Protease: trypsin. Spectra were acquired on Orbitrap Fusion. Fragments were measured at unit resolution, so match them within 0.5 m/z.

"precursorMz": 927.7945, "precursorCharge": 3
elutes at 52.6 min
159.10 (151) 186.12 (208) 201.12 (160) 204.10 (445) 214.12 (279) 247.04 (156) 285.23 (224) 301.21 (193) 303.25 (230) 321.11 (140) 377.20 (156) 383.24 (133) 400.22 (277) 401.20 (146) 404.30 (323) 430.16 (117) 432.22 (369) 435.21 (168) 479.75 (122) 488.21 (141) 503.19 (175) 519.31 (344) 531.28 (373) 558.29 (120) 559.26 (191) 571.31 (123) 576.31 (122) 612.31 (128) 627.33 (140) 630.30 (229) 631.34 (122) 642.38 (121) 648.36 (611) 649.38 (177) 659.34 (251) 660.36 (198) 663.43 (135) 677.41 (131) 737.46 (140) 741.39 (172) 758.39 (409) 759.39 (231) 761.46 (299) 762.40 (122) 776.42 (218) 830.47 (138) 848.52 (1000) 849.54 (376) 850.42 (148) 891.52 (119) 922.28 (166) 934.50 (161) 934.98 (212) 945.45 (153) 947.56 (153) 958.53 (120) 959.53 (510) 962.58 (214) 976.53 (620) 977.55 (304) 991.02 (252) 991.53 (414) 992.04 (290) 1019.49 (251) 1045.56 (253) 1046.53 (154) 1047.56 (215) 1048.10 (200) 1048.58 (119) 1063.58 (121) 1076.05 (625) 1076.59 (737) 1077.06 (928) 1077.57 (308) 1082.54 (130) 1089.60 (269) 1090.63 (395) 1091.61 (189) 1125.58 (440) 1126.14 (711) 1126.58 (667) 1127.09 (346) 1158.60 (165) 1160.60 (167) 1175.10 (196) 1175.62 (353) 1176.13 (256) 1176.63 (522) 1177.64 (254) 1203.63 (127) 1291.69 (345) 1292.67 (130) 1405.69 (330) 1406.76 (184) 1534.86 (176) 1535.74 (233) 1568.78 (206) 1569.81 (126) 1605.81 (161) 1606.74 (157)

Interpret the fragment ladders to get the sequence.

The precursor at m/z 927.7945, charge 3+, has a neutral mass of 2780.362 Da.

y ions: C-terminus first, starting mass water plus a proton (19.018):
y2 204.10: +185.08 = tentatively A + N, or G + K/Q, order unknown
y3 303.25: +99.15 = V
y4 404.30: +101.05 = T
y5 519.31: +115.01 = D
y6 648.36: +129.05 = E
y7 761.46: +113.10 = L/I
y8 848.52: +87.06 = S
y9 976.53: +128.01 = K/Q
y10 1089.60: +113.07 = L/I
y12 1291.69: +202.09 = tentatively A + M, or D + S, or T + T, order unknown
y13 1405.69: +114.00 = N
y14 1534.86: +129.17 = E
MH+ minus the last y ion: 1246.51 = an unresolved gap

From the N-terminus, the b series, with one proton (1.007) as its origin:
b2 214.12: +213.11 = tentatively G + R, or N + V, order unknown
b3 377.20: +163.08 = Y
b5 576.31: +199.11 = tentatively A + K/Q, order unknown
b6 677.41: +101.10 = T
b7 776.42: +99.01 = V
b8 962.58: +186.16 = W
b9 1063.58: +101.00 = T

From b 1063.58, y 1534.86 and the neutral mass: 183.94 = tentatively A + L/I, or P + S, order unknown

These singly charged ions give only part of the sequence: [213.11]Y[199.11]TVWT[183.94]EN[202.09]L(K/Q)SLEDTV[185.08]. Any L could be I.

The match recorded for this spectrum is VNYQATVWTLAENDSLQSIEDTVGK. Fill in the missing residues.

Gap 213.11 -> VN (213.111)
Gap 199.11 -> QA (199.096)
Gap 183.94 -> LA (184.121)
Gap 202.09 -> DS (202.059)
Gap 185.08 -> GK (185.116)
Whole peptide: calculated 2780.350 Da, measured 2780.362.

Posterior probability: 0.99
Annotated peaks: y2+ (204.10); y3+ (303.25); y4+ (404.30); y5+ (519.31); y6+ (648.36); y7+ (761.46); y8+ (848.52); y9+ (976.53); y10+ (1089.60); y12+ (1291.69); y13+ (1405.69); y14+ (1534.86); b2+ (214.12); b3+ (377.20); b5+ (576.31); b6+ (677.41); b7+ (776.42); b8+ (962.58); b9+ (1063.58); y3-H2O+ (285.23); y6-H2O+ (630.30); y8-H2O+ (830.47); y9-NH3+ (959.53); b4-NH3+ (488.21); b5-H2O+ (558.29); b5-NH3+ (559.26); b6-H2O+ (659.34); b7-H2O+ (758.39); b8-NH3+ (945.45); b9-H2O+ (1045.56); a8+ (934.50); a2+ or y2-H2O+ (186.12); y9-H2O+ or b17-H2O++ (958.53); b10-H2O+ or y11-H2O+ (1158.60); y11+ or b10+ (1176.63); y15+ or b14+ (1605.81); imm W (159.10); y7+ iso1 (762.40); y8+ iso1 (849.54); y9+ iso1 (977.55); y12+ iso1 (1292.67); y13+ iso1 (1406.76)